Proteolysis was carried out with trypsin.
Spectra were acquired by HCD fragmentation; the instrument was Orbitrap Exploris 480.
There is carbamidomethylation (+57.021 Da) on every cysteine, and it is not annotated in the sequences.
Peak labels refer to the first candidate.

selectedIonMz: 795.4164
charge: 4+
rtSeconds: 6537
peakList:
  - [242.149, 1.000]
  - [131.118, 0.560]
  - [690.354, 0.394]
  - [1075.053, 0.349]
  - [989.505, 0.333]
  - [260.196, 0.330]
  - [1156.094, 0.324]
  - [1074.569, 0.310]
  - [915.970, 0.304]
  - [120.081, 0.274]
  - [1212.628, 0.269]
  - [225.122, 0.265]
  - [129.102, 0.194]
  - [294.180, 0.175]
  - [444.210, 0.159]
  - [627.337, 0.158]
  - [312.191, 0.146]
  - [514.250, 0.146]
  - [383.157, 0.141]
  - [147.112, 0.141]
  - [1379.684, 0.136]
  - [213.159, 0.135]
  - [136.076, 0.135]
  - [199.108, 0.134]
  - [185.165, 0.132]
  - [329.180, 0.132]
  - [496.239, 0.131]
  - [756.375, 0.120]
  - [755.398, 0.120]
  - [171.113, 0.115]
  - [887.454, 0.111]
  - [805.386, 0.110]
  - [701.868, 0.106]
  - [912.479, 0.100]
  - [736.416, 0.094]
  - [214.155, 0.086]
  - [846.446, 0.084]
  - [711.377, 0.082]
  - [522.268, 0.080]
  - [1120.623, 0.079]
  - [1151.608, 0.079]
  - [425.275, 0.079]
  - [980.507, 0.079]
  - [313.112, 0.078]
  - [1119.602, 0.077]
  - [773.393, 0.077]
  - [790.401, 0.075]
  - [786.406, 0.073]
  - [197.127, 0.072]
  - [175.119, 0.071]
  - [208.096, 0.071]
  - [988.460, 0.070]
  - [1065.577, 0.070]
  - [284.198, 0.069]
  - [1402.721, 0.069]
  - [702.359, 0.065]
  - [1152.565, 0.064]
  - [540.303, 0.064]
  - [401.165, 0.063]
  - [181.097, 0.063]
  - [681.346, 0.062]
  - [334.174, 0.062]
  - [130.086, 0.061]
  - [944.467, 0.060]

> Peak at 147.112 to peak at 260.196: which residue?
Taking the difference yields 113.084, in agreement with leucine or isoleucine (L/I), residue mass 113.084.

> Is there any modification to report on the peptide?
None to report.

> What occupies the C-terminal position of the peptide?
K, lysine.

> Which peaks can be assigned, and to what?
147.112: y1 +K, 260.196: y2 +L, 1119.602: y9, 1402.721: y12 +PAD, 701.868: y12²⁺, 887.454: y16²⁺, 915.970: y17²⁺ +G, 989.505: y18²⁺ +F, 1074.569: y20²⁺ +GL, 1156.094: y21²⁺ +Y, 1212.628: y22²⁺ +I, 846.446: y23³⁺ +I, 912.479: y25³⁺ +PT, 242.149: b2 +LQ, 329.180: b3 +S, 444.210: b4 +D, 755.398: b7 +PTI, 129.102: y1-H2O, 130.086: y1-NH3, 980.507: y18-H2O²⁺, 225.122: b2-NH3, 214.155: a2, 171.113: internal GL, 181.097: internal PT-H2O, 199.108: internal PT, 294.180: internal PTI-H2O, 312.191: internal PTI, 334.174: internal IYG, 401.165: internal SDPT, 425.275: internal PTII, 120.081: F immonium, 136.076: Y immonium

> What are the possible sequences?
LQSDPTIIYGLFGGEGKPADRPIYQSDLK
Confidence: confident, 99%